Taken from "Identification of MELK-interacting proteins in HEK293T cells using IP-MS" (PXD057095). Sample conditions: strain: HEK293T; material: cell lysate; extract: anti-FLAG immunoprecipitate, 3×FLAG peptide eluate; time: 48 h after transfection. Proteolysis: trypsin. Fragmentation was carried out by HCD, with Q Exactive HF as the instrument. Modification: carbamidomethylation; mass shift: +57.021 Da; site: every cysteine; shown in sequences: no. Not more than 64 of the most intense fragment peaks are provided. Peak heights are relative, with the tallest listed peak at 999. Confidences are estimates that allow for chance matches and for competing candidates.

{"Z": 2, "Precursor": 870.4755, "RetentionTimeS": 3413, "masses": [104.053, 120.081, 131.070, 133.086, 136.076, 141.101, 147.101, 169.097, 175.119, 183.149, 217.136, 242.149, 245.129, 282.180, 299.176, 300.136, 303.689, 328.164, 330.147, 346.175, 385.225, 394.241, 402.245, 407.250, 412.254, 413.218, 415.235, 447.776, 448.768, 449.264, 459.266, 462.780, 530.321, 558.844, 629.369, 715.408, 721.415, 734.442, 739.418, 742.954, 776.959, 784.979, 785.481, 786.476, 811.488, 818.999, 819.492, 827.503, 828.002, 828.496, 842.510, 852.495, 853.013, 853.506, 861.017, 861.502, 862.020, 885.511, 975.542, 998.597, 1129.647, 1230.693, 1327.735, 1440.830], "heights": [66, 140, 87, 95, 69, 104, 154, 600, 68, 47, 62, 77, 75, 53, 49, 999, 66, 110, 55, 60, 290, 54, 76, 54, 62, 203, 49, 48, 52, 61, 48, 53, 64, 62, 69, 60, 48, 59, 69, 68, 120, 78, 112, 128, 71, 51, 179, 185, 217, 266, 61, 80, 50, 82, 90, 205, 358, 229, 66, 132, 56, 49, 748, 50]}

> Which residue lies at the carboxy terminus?
It is arginine (R).

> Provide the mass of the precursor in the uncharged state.
The m/z less the proton mass (1.00728), all multiplied by 2, is 1738.936 Da.

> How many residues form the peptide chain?
Number of residues: 17.

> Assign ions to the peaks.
{"y1": 175.119, "y4": 402.245, "y7": 715.408, "y8": 828.496, "y9": 885.511, "y10": 998.597, "y11": 1129.647, "y12": 1230.693, "y13": 1327.735, "y14": 1440.830, "b2": 169.097, "b3": 300.136, "b4": 413.218, "y4-17": 385.225, "a2": 141.101, "int ML-28": 217.136, "int ML": 245.129, "int PTM": 330.147, "int MIGL": 415.235, "imm M": 104.053}

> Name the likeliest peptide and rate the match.
PAMLPTMIGLLAEAGVR (high)